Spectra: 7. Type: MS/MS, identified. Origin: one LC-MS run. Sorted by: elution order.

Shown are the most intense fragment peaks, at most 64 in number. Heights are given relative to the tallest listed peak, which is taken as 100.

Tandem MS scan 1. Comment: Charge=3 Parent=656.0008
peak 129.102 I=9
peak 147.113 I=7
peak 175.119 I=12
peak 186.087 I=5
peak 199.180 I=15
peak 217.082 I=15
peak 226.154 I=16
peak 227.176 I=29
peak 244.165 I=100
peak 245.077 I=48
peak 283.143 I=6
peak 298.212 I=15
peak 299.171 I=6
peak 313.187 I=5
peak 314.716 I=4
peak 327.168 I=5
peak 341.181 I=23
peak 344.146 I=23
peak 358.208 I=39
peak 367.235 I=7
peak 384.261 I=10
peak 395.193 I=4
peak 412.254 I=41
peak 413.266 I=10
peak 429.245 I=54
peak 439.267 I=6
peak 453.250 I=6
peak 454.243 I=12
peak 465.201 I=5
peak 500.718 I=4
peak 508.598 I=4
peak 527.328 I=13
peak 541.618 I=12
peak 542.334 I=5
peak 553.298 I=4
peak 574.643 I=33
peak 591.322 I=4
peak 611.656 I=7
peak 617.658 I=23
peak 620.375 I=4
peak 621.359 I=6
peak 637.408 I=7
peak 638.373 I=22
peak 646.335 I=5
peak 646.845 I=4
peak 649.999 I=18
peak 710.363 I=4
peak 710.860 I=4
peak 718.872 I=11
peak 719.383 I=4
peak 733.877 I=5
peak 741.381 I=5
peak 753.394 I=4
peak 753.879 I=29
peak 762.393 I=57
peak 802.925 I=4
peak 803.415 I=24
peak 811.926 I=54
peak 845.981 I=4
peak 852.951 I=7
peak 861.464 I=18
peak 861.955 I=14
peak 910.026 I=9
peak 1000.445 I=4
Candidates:
1) DEVVSQQNSRPSGPRGPR - 90%
Modifications: none
Elemental formula: C79H132N30O29
Calculated mass: 1964.9776 Da
Species: Akkermansia muciniphila
Neutral mass: 1964.981 Da
Peak labels:
peak 129.102 I=9 n/a
peak 147.113 I=7 n/a
peak 175.119 I=12 y(1)
peak 186.087 I=5 n/a
peak 199.180 I=15 n/a
peak 217.082 I=15 a(2)
peak 226.154 I=16 n/a
peak 227.176 I=29 n/a
peak 244.165 I=100 n/a
peak 245.077 I=48 b(2)
peak 283.143 I=6 n/a
peak 298.212 I=15 n/a
peak 299.171 I=6 n/a
peak 313.187 I=5 n/a
peak 314.716 I=4 n/a
peak 327.168 I=5 n/a
peak 341.181 I=23 n/a
peak 344.146 I=23 b(3)
peak 358.208 I=39 n/a
peak 367.235 I=7 n/a
peak 384.261 I=10 n/a
peak 395.193 I=4 n/a
peak 412.254 I=41 n/a
peak 413.266 I=10 n/a
peak 429.245 I=54 n/a
peak 439.267 I=6 n/a
peak 453.250 I=6 n/a
peak 454.243 I=12 n/a
peak 465.201 I=5 n/a
peak 500.718 I=4 n/a
peak 508.598 I=4 n/a
peak 527.328 I=13 n/a
peak 541.618 I=12 y(15)+++
peak 542.334 I=5 n/a
peak 553.298 I=4 n/a
peak 574.643 I=33 y(16)+++
peak 591.322 I=4 n/a
peak 611.656 I=7 n/a
peak 617.658 I=23 y(17)+++
peak 620.375 I=4 n/a
peak 621.359 I=6 n/a
peak 637.408 I=7 n/a
peak 638.373 I=22 n/a
peak 646.335 I=5 y(12)-NH3++
peak 646.845 I=4 n/a
peak 649.999 I=18 p-H2O+++
peak 710.363 I=4 y(13)-NH3++
peak 710.860 I=4 y(13)-NH3++ isotope
peak 718.872 I=11 y(13)++
peak 719.383 I=4 n/a
peak 733.877 I=5 n/a
peak 741.381 I=5 n/a
peak 753.394 I=4 y(14)-H2O++
peak 753.879 I=29 y(14)-NH3++
peak 762.393 I=57 y(14)++
peak 802.925 I=4 y(15)-H2O++
peak 803.415 I=24 y(15)-NH3++
peak 811.926 I=54 y(15)++
peak 845.981 I=4 n/a
peak 852.951 I=7 y(16)-NH3++
peak 861.464 I=18 y(16)++
peak 861.955 I=14 n/a
peak 910.026 I=9 n/a
peak 1000.445 I=4 n/a

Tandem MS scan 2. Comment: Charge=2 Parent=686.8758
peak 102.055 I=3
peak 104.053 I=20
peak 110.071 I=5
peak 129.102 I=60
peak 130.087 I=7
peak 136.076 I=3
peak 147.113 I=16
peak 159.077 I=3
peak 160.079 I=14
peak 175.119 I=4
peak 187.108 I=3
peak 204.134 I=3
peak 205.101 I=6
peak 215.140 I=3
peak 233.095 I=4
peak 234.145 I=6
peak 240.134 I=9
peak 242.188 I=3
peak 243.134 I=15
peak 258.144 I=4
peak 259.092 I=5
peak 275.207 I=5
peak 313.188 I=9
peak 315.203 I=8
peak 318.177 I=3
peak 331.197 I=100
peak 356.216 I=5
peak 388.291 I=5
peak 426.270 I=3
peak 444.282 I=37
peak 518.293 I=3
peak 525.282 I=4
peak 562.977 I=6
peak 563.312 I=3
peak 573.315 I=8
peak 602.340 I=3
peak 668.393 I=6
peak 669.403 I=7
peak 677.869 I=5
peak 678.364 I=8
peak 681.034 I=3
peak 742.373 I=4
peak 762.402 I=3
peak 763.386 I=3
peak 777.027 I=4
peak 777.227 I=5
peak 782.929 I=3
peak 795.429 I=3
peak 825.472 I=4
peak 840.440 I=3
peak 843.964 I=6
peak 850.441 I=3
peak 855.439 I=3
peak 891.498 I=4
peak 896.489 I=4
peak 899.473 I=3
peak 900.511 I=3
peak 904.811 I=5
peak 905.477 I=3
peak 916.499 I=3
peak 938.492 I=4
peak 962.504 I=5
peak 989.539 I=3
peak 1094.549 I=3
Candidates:
1) [Gln->pyro-Glu]-QLVSHGHITVNGK - 90%
Modifications: cyclisation to pyroglutamate on the N-terminus
Elemental formula: C60H97N19O18
Calculated mass: 1371.7259 Da
Species: Akkermansia muciniphila
Neutral mass: 1371.737 Da
Peak labels:
peak 102.055 I=3 n/a
peak 104.053 I=20 n/a
peak 110.071 I=5 imm H
peak 129.102 I=60 y(1)-H2O
peak 130.087 I=7 y(1)-NH3
peak 136.076 I=3 n/a
peak 147.113 I=16 y(1)
peak 159.077 I=3 n/a
peak 160.079 I=14 n/a
peak 175.119 I=4 n/a
peak 187.108 I=3 y(2)-NH3
peak 204.134 I=3 y(2)
peak 205.101 I=6 n/a
peak 215.140 I=3 n/a
peak 233.095 I=4 n/a
peak 234.145 I=6 n/a
peak 240.134 I=9 n/a
peak 242.188 I=3 n/a
peak 243.134 I=15 n/a
peak 258.144 I=4 n/a
peak 259.092 I=5 n/a
peak 275.207 I=5 n/a
peak 313.188 I=9 n/a
peak 315.203 I=8 n/a
peak 318.177 I=3 y(3)
peak 331.197 I=100 n/a
peak 356.216 I=5 n/a
peak 388.291 I=5 n/a
peak 426.270 I=3 n/a
peak 444.282 I=37 n/a
peak 518.293 I=3 y(5)
peak 525.282 I=4 y(10)++
peak 562.977 I=6 n/a
peak 563.312 I=3 n/a
peak 573.315 I=8 n/a
peak 602.340 I=3 n/a
peak 668.393 I=6 n/a
peak 669.403 I=7 n/a
peak 677.869 I=5 p-H2O++
peak 678.364 I=8 p-NH3++
peak 681.034 I=3 n/a
peak 742.373 I=4 b(7)
peak 762.402 I=3 n/a
peak 763.386 I=3 n/a
peak 777.027 I=4 n/a
peak 777.227 I=5 n/a
peak 782.929 I=3 n/a
peak 795.429 I=3 n/a
peak 825.472 I=4 y(8)
peak 840.440 I=3 n/a
peak 843.964 I=6 n/a
peak 850.441 I=3 n/a
peak 855.439 I=3 b(8)
peak 891.498 I=4 n/a
peak 896.489 I=4 n/a
peak 899.473 I=3 n/a
peak 900.511 I=3 n/a
peak 904.811 I=5 n/a
peak 905.477 I=3 n/a
peak 916.499 I=3 n/a
peak 938.492 I=4 b(9)-H2O
peak 962.504 I=5 y(9)
peak 989.539 I=3 n/a
peak 1094.549 I=3 n/a

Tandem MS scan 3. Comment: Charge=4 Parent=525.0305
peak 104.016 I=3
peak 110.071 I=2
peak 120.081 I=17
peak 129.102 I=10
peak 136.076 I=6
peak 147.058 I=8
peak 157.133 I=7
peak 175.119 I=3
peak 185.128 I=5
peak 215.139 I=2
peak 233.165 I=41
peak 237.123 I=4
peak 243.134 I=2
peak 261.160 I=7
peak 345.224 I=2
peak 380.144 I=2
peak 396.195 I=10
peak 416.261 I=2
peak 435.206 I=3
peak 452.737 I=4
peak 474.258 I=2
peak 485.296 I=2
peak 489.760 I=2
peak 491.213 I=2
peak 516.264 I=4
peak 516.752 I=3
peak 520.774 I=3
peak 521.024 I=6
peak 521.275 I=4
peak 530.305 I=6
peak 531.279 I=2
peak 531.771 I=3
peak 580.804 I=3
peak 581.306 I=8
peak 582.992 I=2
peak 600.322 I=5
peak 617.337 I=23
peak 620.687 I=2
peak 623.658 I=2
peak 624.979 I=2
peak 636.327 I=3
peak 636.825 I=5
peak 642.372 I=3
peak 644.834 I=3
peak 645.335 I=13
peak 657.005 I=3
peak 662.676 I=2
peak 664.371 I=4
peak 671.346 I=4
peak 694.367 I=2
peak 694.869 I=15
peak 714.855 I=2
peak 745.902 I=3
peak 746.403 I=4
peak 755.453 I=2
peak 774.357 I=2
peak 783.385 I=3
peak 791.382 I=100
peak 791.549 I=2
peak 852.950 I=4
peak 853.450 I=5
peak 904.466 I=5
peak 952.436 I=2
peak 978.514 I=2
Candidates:
1) KTYDVYKDDTLLNRQPK - 90%
Modifications: none
Elemental formula: C93H149N25O30
Calculated mass: 2096.0902 Da
Species: Akkermansia muciniphila
Neutral mass: 2096.093 Da
Peak labels:
peak 104.016 I=3 n/a
peak 110.071 I=2 n/a
peak 120.081 I=17 n/a
peak 129.102 I=10 y(1)-H2O
peak 136.076 I=6 imm Y
peak 147.058 I=8 n/a
peak 157.133 I=7 n/a
peak 175.119 I=3 n/a
peak 185.128 I=5 n/a
peak 215.139 I=2 n/a
peak 233.165 I=41 n/a
peak 237.123 I=4 n/a
peak 243.134 I=2 n/a
peak 261.160 I=7 n/a
peak 345.224 I=2 n/a
peak 380.144 I=2 n/a
peak 396.195 I=10 n/a
peak 416.261 I=2 n/a
peak 435.206 I=3 n/a
peak 452.737 I=4 n/a
peak 474.258 I=2 n/a
peak 485.296 I=2 y(8)++
peak 489.760 I=2 n/a
peak 491.213 I=2 b(4)-NH3
peak 516.264 I=4 n/a
peak 516.752 I=3 n/a
peak 520.774 I=3 p-NH3++++
peak 521.024 I=6 p-NH3++++ isotope
peak 521.275 I=4 p-NH3++++ 2nd isotope
peak 530.305 I=6 n/a
peak 531.279 I=2 n/a
peak 531.771 I=3 n/a
peak 580.804 I=3 n/a
peak 581.306 I=8 n/a
peak 582.992 I=2 n/a
peak 600.322 I=5 y(10)++
peak 617.337 I=23 n/a
peak 620.687 I=2 n/a
peak 623.658 I=2 n/a
peak 624.979 I=2 n/a
peak 636.327 I=3 n/a
peak 636.825 I=5 n/a
peak 642.372 I=3 y(5)
peak 644.834 I=3 n/a
peak 645.335 I=13 n/a
peak 657.005 I=3 y(16)+++
peak 662.676 I=2 n/a
peak 664.371 I=4 y(11)++
peak 671.346 I=4 n/a
peak 694.367 I=2 n/a
peak 694.869 I=15 n/a
peak 714.855 I=2 n/a
peak 745.902 I=3 y(12)++
peak 746.403 I=4 y(12)++ isotope
peak 755.453 I=2 y(6)
peak 774.357 I=2 n/a
peak 783.385 I=3 n/a
peak 791.382 I=100 n/a
peak 791.549 I=2 n/a
peak 852.950 I=4 y(14)++
peak 853.450 I=5 y(14)++ isotope
peak 904.466 I=5 n/a
peak 952.436 I=2 n/a
peak 978.514 I=2 n/a

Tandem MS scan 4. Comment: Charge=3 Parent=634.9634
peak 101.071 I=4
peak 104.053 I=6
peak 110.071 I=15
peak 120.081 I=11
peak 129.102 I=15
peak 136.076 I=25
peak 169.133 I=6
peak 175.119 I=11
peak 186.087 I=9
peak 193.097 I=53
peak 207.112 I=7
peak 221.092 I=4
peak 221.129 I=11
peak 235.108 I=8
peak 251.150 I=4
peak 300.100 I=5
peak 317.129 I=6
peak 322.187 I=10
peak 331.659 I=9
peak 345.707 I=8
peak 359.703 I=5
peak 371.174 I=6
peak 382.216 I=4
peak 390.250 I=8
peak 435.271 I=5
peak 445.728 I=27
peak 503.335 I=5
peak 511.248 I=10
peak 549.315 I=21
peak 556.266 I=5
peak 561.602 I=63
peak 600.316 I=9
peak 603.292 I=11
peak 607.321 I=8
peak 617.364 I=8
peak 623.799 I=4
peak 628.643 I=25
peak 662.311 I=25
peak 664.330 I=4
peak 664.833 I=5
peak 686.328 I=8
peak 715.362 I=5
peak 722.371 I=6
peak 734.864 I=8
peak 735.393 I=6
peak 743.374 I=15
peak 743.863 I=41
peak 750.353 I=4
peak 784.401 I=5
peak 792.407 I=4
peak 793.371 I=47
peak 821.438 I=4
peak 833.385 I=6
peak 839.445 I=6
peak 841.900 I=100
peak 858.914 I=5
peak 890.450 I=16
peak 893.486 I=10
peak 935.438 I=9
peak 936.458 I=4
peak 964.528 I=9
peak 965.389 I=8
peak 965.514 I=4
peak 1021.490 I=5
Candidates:
1) GYPVDRLHGDMPQMMR - 90%
Modifications: none
Elemental formula: C80H127N25O23S3
Calculated mass: 1901.8699 Da
Species: Akkermansia muciniphila
Neutral mass: 1901.868 Da
Peak labels:
peak 101.071 I=4 imm Q
peak 104.053 I=6 imm M
peak 110.071 I=15 imm H
peak 120.081 I=11 n/a
peak 129.102 I=15 n/a
peak 136.076 I=25 imm Y
peak 169.133 I=6 n/a
peak 175.119 I=11 y(1)
peak 186.087 I=9 n/a
peak 193.097 I=53 a(2)
peak 207.112 I=7 n/a
peak 221.092 I=4 b(2)
peak 221.129 I=11 n/a
peak 235.108 I=8 n/a
peak 251.150 I=4 n/a
peak 300.100 I=5 n/a
peak 317.129 I=6 n/a
peak 322.187 I=10 n/a
peak 331.659 I=9 y(5)++
peak 345.707 I=8 n/a
peak 359.703 I=5 n/a
peak 371.174 I=6 n/a
peak 382.216 I=4 n/a
peak 390.250 I=8 n/a
peak 435.271 I=5 n/a
peak 445.728 I=27 n/a
peak 503.335 I=5 n/a
peak 511.248 I=10 n/a
peak 549.315 I=21 n/a
peak 556.266 I=5 n/a
peak 561.602 I=63 y(14)+++
peak 600.316 I=9 n/a
peak 603.292 I=11 n/a
peak 607.321 I=8 n/a
peak 617.364 I=8 n/a
peak 623.799 I=4 n/a
peak 628.643 I=25 n/a
peak 662.311 I=25 y(5)
peak 664.330 I=4 n/a
peak 664.833 I=5 n/a
peak 686.328 I=8 y(11)++
peak 715.362 I=5 n/a
peak 722.371 I=6 n/a
peak 734.864 I=8 n/a
peak 735.393 I=6 n/a
peak 743.374 I=15 n/a
peak 743.863 I=41 n/a
peak 750.353 I=4 n/a
peak 784.401 I=5 b(7)-NH3
peak 792.407 I=4 n/a
peak 793.371 I=47 y(13)++
peak 821.438 I=4 n/a
peak 833.385 I=6 y(14)-NH3++
peak 839.445 I=6 n/a
peak 841.900 I=100 y(14)++
peak 858.914 I=5 n/a
peak 890.450 I=16 n/a
peak 893.486 I=10 n/a
peak 935.438 I=9 n/a
peak 936.458 I=4 n/a
peak 964.528 I=9 n/a
peak 965.389 I=8 n/a
peak 965.514 I=4 n/a
peak 1021.490 I=5 n/a

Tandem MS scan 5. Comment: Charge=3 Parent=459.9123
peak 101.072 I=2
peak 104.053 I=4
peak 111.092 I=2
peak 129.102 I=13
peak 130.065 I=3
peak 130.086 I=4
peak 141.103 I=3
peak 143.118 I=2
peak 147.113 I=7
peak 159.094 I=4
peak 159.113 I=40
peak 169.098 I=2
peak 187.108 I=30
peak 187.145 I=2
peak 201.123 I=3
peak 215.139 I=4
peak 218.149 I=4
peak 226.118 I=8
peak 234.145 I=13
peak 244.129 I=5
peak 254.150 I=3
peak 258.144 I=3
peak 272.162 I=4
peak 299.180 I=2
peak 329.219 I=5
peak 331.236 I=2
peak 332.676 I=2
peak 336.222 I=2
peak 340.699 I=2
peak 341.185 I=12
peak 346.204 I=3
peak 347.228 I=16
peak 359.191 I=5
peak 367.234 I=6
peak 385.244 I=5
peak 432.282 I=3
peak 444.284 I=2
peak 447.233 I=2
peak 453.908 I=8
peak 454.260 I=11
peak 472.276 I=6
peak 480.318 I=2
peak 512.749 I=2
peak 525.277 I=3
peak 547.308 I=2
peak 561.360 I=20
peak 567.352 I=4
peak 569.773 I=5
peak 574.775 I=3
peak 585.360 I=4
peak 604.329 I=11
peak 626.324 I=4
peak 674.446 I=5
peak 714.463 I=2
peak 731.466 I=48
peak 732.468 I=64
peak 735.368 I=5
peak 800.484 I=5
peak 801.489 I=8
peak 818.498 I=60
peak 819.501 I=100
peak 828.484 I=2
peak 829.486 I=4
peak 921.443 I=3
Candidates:
1) QSLKWMGDTLAK - 90%
Modifications: none
Elemental formula: C61H100N16O18S
Calculated mass: 1376.7122 Da
Species: Akkermansia muciniphila
Neutral mass: 1376.715 Da
Peak labels:
peak 101.072 I=2 a(1)
peak 104.053 I=4 imm M
peak 111.092 I=2 n/a
peak 129.102 I=13 y(1)-H2O
peak 130.065 I=3 n/a
peak 130.086 I=4 y(1)-NH3
peak 141.103 I=3 n/a
peak 143.118 I=2 n/a
peak 147.113 I=7 y(1)
peak 159.094 I=4 imm W
peak 159.113 I=40 n/a
peak 169.098 I=2 n/a
peak 187.108 I=30 n/a
peak 187.145 I=2 n/a
peak 201.123 I=3 y(2)-NH3
peak 215.139 I=4 n/a
peak 218.149 I=4 y(2)
peak 226.118 I=8 n/a
peak 234.145 I=13 n/a
peak 244.129 I=5 n/a
peak 254.150 I=3 n/a
peak 258.144 I=3 n/a
peak 272.162 I=4 n/a
peak 299.180 I=2 n/a
peak 329.219 I=5 n/a
peak 331.236 I=2 y(3)
peak 332.676 I=2 n/a
peak 336.222 I=2 n/a
peak 340.699 I=2 n/a
peak 341.185 I=12 n/a
peak 346.204 I=3 n/a
peak 347.228 I=16 n/a
peak 359.191 I=5 n/a
peak 367.234 I=6 n/a
peak 385.244 I=5 n/a
peak 432.282 I=3 y(4)
peak 444.284 I=2 n/a
peak 447.233 I=2 n/a
peak 453.908 I=8 p-H2O+++
peak 454.260 I=11 n/a
peak 472.276 I=6 n/a
peak 480.318 I=2 n/a
peak 512.749 I=2 n/a
peak 525.277 I=3 y(9)++
peak 547.308 I=2 y(5)
peak 561.360 I=20 n/a
peak 567.352 I=4 n/a
peak 569.773 I=5 n/a
peak 574.775 I=3 n/a
peak 585.360 I=4 n/a
peak 604.329 I=11 y(6)
peak 626.324 I=4 b(5)-NH3
peak 674.446 I=5 n/a
peak 714.463 I=2 n/a
peak 731.466 I=48 n/a
peak 732.468 I=64 n/a
peak 735.368 I=5 y(7)
peak 800.484 I=5 n/a
peak 801.489 I=8 n/a
peak 818.498 I=60 n/a
peak 819.501 I=100 n/a
peak 828.484 I=2 n/a
peak 829.486 I=4 n/a
peak 921.443 I=3 y(8)
Probably co-isolated: VSGLTILSK (2+, m/z 459.29): b(2) 187.108, y(2) 234.145, b(3) 244.129, y(3) 347.228, y(5) 561.360, y(6) 674.446, y(7) 731.466, y(8) 818.498

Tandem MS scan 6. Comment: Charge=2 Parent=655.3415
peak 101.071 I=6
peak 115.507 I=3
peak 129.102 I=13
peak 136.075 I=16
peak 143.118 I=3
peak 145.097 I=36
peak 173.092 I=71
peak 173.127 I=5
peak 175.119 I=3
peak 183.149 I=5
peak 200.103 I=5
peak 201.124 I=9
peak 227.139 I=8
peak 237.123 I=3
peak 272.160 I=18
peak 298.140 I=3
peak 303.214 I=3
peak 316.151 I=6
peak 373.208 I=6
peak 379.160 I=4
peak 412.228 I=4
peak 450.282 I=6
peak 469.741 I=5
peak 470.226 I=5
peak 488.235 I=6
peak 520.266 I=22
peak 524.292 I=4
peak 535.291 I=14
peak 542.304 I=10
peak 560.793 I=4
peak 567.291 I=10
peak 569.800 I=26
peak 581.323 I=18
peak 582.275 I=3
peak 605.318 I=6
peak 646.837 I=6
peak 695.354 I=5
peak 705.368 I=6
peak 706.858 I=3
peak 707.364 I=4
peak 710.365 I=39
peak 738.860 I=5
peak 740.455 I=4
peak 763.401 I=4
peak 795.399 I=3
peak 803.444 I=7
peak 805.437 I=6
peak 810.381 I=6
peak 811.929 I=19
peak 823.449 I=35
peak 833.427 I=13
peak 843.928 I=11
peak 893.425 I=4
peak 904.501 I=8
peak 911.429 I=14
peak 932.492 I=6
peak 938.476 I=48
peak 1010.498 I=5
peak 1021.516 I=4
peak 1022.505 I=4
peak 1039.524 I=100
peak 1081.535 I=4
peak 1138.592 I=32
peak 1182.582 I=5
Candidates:
1) TYLLIDNSNTR - 90%
Modifications: none
Elemental formula: C56H92N16O20
Calculated mass: 1308.6674 Da
Species: Akkermansia muciniphila
Neutral mass: 1308.668 Da
Peak labels:
peak 101.071 I=6 n/a
peak 115.507 I=3 n/a
peak 129.102 I=13 n/a
peak 136.075 I=16 imm Y
peak 143.118 I=3 n/a
peak 145.097 I=36 n/a
peak 173.092 I=71 n/a
peak 173.127 I=5 n/a
peak 175.119 I=3 y(1)
peak 183.149 I=5 n/a
peak 200.103 I=5 n/a
peak 201.124 I=9 n/a
peak 227.139 I=8 n/a
peak 237.123 I=3 a(2)
peak 272.160 I=18 n/a
peak 298.140 I=3 n/a
peak 303.214 I=3 n/a
peak 316.151 I=6 n/a
peak 373.208 I=6 n/a
peak 379.160 I=4 n/a
peak 412.228 I=4 n/a
peak 450.282 I=6 n/a
peak 469.741 I=5 n/a
peak 470.226 I=5 n/a
peak 488.235 I=6 n/a
peak 520.266 I=22 n/a
peak 524.292 I=4 n/a
peak 535.291 I=14 n/a
peak 542.304 I=10 n/a
peak 560.793 I=4 n/a
peak 567.291 I=10 n/a
peak 569.800 I=26 n/a
peak 581.323 I=18 n/a
peak 582.275 I=3 n/a
peak 605.318 I=6 n/a
peak 646.837 I=6 p-NH3++
peak 695.354 I=5 n/a
peak 705.368 I=6 n/a
peak 706.858 I=3 n/a
peak 707.364 I=4 n/a
peak 710.365 I=39 n/a
peak 738.860 I=5 n/a
peak 740.455 I=4 n/a
peak 763.401 I=4 n/a
peak 795.399 I=3 n/a
peak 803.444 I=7 n/a
peak 805.437 I=6 n/a
peak 810.381 I=6 n/a
peak 811.929 I=19 n/a
peak 823.449 I=35 n/a
peak 833.427 I=13 b(7)
peak 843.928 I=11 n/a
peak 893.425 I=4 n/a
peak 904.501 I=8 n/a
peak 911.429 I=14 n/a
peak 932.492 I=6 y(8)
peak 938.476 I=48 n/a
peak 1010.498 I=5 n/a
peak 1021.516 I=4 n/a
peak 1022.505 I=4 n/a
peak 1039.524 I=100 n/a
peak 1081.535 I=4 n/a
peak 1138.592 I=32 n/a
peak 1182.582 I=5 n/a

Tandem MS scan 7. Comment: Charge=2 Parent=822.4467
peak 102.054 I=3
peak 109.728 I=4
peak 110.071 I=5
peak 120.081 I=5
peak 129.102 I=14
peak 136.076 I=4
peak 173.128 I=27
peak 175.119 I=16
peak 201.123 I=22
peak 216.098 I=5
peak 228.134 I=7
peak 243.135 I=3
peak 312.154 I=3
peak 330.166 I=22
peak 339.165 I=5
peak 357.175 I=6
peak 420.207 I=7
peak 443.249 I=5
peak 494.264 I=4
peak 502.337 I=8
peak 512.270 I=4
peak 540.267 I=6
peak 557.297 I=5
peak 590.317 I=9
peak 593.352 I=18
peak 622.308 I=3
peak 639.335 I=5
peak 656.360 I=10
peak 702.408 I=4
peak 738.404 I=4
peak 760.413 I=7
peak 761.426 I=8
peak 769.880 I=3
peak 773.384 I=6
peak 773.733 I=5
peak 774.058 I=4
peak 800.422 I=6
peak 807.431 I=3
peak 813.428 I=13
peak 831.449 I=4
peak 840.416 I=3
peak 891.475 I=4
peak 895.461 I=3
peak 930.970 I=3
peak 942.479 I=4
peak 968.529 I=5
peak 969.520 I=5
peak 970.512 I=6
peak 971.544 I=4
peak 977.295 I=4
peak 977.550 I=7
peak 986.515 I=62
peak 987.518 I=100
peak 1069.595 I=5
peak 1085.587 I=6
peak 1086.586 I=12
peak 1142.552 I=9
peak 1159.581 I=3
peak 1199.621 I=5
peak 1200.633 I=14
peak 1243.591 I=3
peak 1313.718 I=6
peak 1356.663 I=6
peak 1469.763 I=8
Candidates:
1) SQQDVVREAETLIR - 90%
Modifications: none
Elemental formula: C68H118N22O25
Calculated mass: 1642.8638 Da
Species: Akkermansia muciniphila
Neutral mass: 1642.879 Da
Peak labels:
peak 102.054 I=3 imm E
peak 109.728 I=4 n/a
peak 110.071 I=5 n/a
peak 120.081 I=5 n/a
peak 129.102 I=14 n/a
peak 136.076 I=4 n/a
peak 173.128 I=27 n/a
peak 175.119 I=16 y(1)
peak 201.123 I=22 n/a
peak 216.098 I=5 b(2)
peak 228.134 I=7 n/a
peak 243.135 I=3 n/a
peak 312.154 I=3 n/a
peak 330.166 I=22 n/a
peak 339.165 I=5 n/a
peak 357.175 I=6 n/a
peak 420.207 I=7 n/a
peak 443.249 I=5 n/a
peak 494.264 I=4 n/a
peak 502.337 I=8 y(4)
peak 512.270 I=4 n/a
peak 540.267 I=6 n/a
peak 557.297 I=5 n/a
peak 590.317 I=9 n/a
peak 593.352 I=18 y(10)++
peak 622.308 I=3 b(11)++
peak 639.335 I=5 n/a
peak 656.360 I=10 n/a
peak 702.408 I=4 y(6)
peak 738.404 I=4 n/a
peak 760.413 I=7 n/a
peak 761.426 I=8 n/a
peak 769.880 I=3 n/a
peak 773.384 I=6 n/a
peak 773.733 I=5 n/a
peak 774.058 I=4 n/a
peak 800.422 I=6 n/a
peak 807.431 I=3 n/a
peak 813.428 I=13 b(7)
peak 831.449 I=4 y(7)
peak 840.416 I=3 n/a
peak 891.475 I=4 n/a
peak 895.461 I=3 n/a
peak 930.970 I=3 n/a
peak 942.479 I=4 b(8)
peak 968.529 I=5 n/a
peak 969.520 I=5 n/a
peak 970.512 I=6 y(8)-NH3
peak 971.544 I=4 n/a
peak 977.295 I=4 n/a
peak 977.550 I=7 n/a
peak 986.515 I=62 n/a
peak 987.518 I=100 n/a
peak 1069.595 I=5 y(9)-NH3
peak 1085.587 I=6 n/a
peak 1086.586 I=12 n/a
peak 1142.552 I=9 b(10)
peak 1159.581 I=3 n/a
peak 1199.621 I=5 n/a
peak 1200.633 I=14 n/a
peak 1243.591 I=3 b(11)
peak 1313.718 I=6 n/a
peak 1356.663 I=6 b(12)
peak 1469.763 I=8 b(13)
Probably co-isolated: SLELNVPEGIGLSGEK (2+, m/z 821.44): b(2) 201.123, b(3) 330.166, y(4) 420.207, b(4) 443.249, b(5) 557.297, y(6) 590.317, b(6) 656.360, y(10) 986.515, y(11) 1085.587, y(12) 1199.621

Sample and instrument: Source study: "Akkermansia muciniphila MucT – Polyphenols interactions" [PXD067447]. The specimen is from Akkermansia muciniphila ATCC BAA-835. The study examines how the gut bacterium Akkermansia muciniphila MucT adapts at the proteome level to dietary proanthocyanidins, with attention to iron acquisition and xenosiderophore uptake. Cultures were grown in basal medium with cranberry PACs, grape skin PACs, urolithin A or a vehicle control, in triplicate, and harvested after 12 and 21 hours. Recorded for this sample: strain: MucT (ATCC BAA-835); material: cells; medium: basal medium; treatment: vehicle control; time: 12 h. Digested with trypsin. MS/MS on Orbitrap Exploris 480, fragmentation by HCD.